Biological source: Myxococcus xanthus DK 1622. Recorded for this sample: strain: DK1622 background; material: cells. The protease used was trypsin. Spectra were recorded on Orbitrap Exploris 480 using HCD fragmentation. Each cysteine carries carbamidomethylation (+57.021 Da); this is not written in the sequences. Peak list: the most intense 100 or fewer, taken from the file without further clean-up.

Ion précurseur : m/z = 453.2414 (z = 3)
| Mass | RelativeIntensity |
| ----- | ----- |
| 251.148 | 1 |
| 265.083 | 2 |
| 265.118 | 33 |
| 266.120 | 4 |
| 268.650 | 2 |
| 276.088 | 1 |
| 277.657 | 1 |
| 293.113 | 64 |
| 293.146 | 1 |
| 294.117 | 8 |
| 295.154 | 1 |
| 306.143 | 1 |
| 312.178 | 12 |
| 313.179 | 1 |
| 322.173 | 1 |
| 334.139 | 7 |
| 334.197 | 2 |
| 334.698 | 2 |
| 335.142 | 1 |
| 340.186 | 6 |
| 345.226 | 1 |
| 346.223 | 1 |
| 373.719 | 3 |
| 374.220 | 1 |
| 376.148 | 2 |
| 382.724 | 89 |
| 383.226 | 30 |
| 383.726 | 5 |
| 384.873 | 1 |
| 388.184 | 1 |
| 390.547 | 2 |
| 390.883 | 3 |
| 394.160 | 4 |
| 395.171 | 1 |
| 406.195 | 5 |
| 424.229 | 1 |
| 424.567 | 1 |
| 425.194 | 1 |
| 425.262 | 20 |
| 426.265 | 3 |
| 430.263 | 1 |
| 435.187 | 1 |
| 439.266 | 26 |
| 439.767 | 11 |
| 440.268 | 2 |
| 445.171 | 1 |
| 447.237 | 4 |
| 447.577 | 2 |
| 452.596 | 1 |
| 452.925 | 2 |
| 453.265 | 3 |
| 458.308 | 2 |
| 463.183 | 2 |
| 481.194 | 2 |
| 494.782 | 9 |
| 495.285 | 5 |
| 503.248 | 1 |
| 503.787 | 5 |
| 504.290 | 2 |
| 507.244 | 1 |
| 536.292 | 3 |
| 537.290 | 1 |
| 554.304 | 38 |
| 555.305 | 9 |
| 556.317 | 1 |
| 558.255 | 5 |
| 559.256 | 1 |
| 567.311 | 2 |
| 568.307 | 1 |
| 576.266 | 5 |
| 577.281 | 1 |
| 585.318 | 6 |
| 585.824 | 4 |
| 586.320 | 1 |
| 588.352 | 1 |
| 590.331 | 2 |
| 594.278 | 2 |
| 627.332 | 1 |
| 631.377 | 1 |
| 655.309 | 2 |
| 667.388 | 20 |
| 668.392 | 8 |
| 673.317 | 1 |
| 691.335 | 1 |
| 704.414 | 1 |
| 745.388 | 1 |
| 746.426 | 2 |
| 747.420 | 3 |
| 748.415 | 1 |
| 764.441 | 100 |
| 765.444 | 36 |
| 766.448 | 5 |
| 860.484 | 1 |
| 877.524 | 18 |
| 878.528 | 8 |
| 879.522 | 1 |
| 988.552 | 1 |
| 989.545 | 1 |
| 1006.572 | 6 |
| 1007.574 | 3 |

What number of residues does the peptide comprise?
The peptide has 11 residues.

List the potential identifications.
- STYELPLELHR | 99%

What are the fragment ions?
y2 312.178; y3 425.262; y4 554.304; y4^2 277.657; y5 667.388; y5^2 334.197; y6 764.441; y6^2 382.724; y7 877.524; y7^2 439.266; y8 1006.572; y8^2 503.787; y9^2 585.318; y9^3 390.547; y10^3 424.229; b4 481.194; b5 594.278; b6 691.335; y2-NH3 295.154; y4-H2O 536.292; y4-H2O^2 268.650; y6-H2O 746.426; y6-NH3 747.420; y6-H2O^2 373.719; y7-H2O^2 430.263; y8-H2O 988.552; y8-H2O^2 494.782; y10-NH3^2 627.332; b3-H2O 334.139; b4-H2O 463.183; b5-H2O 576.266; b6-H2O 673.317; parent-H2O^3 447.237; int(LH) 251.148; int(TY) 265.118; int(YE) 293.113; int(ELP-H2O) 322.173; int(ELP) 340.186; int(TYE-H2O) 376.148; int(YEL-H2O) 388.184; int(TYE) 394.160; int(YEL) 406.195; int(YELP) 503.248; int(TYEL) 507.244; int(PLELH) 590.331; int(TY) 13C 266.120; int(YE) 13C 294.117; y2 13C 313.179; y5^2 13C 334.698; b3-H2O 13C 335.142; y6-H2O^2 13C 374.220; y6^2 13C 383.226; y6^2 13C2 383.726; y10^3 13C 424.567; y3 13C 426.265; y7^2 13C 439.767; y7^2 13C2 440.268; y8-H2O^2 13C 495.285; y8^2 13C 504.290; y4-H2O 13C 537.290; y4 13C 555.305; y9^2 13C 585.824; y9^2 13C2 586.320; y5 13C 668.392; y6 13C 765.444; y6 13C2 766.448; y7 13C 878.528; y8 13C 1007.574